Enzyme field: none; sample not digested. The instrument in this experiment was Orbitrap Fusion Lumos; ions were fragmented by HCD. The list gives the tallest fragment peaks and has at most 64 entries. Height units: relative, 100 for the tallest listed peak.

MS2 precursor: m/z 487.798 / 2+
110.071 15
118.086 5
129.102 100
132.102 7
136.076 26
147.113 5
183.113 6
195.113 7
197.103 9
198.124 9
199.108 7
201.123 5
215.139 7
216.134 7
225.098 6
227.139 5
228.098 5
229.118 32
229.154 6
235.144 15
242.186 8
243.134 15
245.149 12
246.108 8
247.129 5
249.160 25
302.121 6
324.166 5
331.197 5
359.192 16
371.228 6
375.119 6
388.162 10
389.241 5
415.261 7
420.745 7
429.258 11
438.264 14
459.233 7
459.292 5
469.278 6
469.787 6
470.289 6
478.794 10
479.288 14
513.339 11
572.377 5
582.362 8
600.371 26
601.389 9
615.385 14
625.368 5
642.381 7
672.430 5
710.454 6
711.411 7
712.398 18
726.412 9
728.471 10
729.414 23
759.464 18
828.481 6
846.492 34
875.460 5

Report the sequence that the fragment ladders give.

A precursor at m/z 487.798 with charge 2+ means a neutral mass of 973.581 Da.

y-ion series, C-terminus onward, starting at 19.018 (water plus a proton):
y1 118.086: +99.068 = V
y2 247.129: +129.043 = E
y ion 601.389: +354.260 = an unresolved gap
y ion 672.430: +71.041 = A
y ion 759.464: +87.034 = S
y ion 846.492: +87.028 = S
Step from the last y ion to MH+: 128.10 = K

b ladder from the N-terminus, baseline proton = 1.007:
b2 216.134: +215.127 = a mass that would fit K + S
b ion 615.385: +399.251 = an unresolved gap
b ion 728.471: +113.086 = L/I
The whole peptide (MH+ - H2O) lies 228.11 above the last b ion, matching a mass that would fit D + L/I, or E + V, or M + P

Between the cleavages of b 615.385 and y 601.389, by the precursor mass: 241.18 = a mass that would fit K + L/I

The steps fix KSSA<gap 241.18>LEV, where a mass stands for residues that they leave open. Any L could be I.

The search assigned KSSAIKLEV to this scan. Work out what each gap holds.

The gap of 241.18 is IK, calculated 241.179.
Whole peptide: calculated 973.581 Da, measured 973.581.

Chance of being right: 0.99
Marked peaks: [(118.086, "y1+"), (247.129, "y2+"), (601.389, "y5+"), (672.430, "y6+"), (759.464, "y7+"), (846.492, "y8+"), (216.134, "b2+"), (615.385, "b6+"), (728.471, "b7+"), (429.258, "b8++"), (229.118, "y2-H2O+"), (371.228, "y7-H2O++"), (828.481, "y8-H2O+"), (198.124, "b2-H2O+"), (199.108, "b2-NH3+"), (469.278, "b5-H2O+"), (235.144, "b5-H2O++"), (710.454, "b7-H2O+"), (420.745, "b8-NH3++"), (478.794, "prec-H2O++"), (479.288, "prec-NH3++"), (228.098, "internal SSA-H2O"), (246.108, "internal SSA"), (359.192, "internal SSAI")]